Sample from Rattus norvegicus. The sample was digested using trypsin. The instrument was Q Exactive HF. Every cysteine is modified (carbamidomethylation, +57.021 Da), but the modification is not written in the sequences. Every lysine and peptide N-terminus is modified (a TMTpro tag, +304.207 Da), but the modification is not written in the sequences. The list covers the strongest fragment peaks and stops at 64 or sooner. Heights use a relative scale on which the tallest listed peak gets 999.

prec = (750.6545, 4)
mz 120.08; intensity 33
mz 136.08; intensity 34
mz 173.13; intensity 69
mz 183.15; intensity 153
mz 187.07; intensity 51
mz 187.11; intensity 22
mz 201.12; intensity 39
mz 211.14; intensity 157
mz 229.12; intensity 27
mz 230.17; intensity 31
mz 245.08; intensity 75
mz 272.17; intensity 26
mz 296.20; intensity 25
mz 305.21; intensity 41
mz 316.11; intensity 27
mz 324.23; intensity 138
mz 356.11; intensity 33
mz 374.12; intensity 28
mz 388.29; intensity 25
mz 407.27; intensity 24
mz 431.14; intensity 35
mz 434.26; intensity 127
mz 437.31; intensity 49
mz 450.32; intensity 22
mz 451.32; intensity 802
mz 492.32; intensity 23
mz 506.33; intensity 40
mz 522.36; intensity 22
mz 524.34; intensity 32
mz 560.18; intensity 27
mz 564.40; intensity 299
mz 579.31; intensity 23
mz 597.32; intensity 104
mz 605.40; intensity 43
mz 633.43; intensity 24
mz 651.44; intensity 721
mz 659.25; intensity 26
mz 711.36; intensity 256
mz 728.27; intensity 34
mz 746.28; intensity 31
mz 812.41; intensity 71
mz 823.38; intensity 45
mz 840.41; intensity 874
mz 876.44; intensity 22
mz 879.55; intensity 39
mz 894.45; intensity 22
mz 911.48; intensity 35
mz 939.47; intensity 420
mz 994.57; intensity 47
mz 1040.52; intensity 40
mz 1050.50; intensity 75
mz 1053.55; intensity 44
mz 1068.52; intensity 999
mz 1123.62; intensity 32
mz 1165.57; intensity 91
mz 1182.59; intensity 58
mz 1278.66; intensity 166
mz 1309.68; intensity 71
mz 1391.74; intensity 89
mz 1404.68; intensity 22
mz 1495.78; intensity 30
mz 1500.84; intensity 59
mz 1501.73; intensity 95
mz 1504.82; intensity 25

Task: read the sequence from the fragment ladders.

In neutral form, the 4+ precursor at m/z 750.6545 has a mass of 2998.589 Da.

y-ion ladder, read starting at the C-terminus, from H2O plus a proton (19.018):
y1 451.32: +432.30 = K(+304.21)
y2 564.40: +113.08 = L/I
y3 651.44: +87.04 = S
y5 879.55: +228.11 = a mass that would fit D + L/I, or E + V, or M + P
y6 994.57: +115.02 = D
y7 1123.62: +129.05 = E
y(n) 1309.68: +186.06 = a mass that would fit W, or A + D, or E + G
y(n) 1495.78: +186.10 = a mass that would fit S + V
Going from the last y ion to the whole peptide (MH+): 1503.82 = a stretch that the mass alone does not identify

Beginning at a proton (1.007), read the b ions from the N-terminus:
b1 434.26: +433.25 = E with the terminal +304.21
b2 597.32: +163.06 = Y
b3 711.36: +114.04 = N
b4 840.41: +129.05 = E
b5 939.47: +99.06 = V
b6 1068.52: +129.05 = E
b7 1165.57: +97.05 = P
b8 1278.66: +113.09 = L/I
b9 1391.74: +113.08 = L/I
b10 1504.82: +113.08 = L/I

Combined: EYNEVEPLLL[186.10 Da][186.06 Da]ED[228.11 Da]SLK. These steps give only the mass of each gap. Read L as L or I.

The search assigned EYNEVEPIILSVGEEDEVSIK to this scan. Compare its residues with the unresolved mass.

186.10: SV, 186.100 by calculation
186.06: GE, 186.064 by calculation
228.11: EV, 228.111 by calculation
Calculated mass 2998.588 Da; observed 2998.589 Da.

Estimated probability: 0.99
Fragment annotation:
- imm Y, 136.08
- LS-CO internal, 173.13
- PI-CO internal, 183.15
- GE internal, 187.07
- SV internal, 187.11
- LS internal, 201.12
- PI internal, 211.14
- EV internal, 229.12
- ED internal, 245.08
- whole tag, 305.21
- GEE internal, 316.11
- PII internal, 324.23
- EED-H2O internal, 356.11
- EED internal, 374.12
- GEED internal, 431.14
- b(1), 434.26
- PIIL internal, 437.31
- y(1), 451.32
- PIILS internal, 524.34
- y(2), 564.40
- b(2)-H2O, 579.31
- b(2), 597.32
- y(3)-H2O, 633.43
- y(3), 651.44
- b(3), 711.36
- a(4), 812.41
- b(4)-NH3, 823.38
- b(4), 840.41
- y(5), 879.55
- a(5), 911.48
- b(5), 939.47
- y(6), 994.57
- a(6), 1040.52
- b(6)-H2O, 1050.50
- b(6), 1068.52
- y(7), 1123.62
- b(7), 1165.57
- b(8), 1278.66
- y(9), 1309.68
- b(9), 1391.74
- y(11), 1495.78
- b(10), 1504.82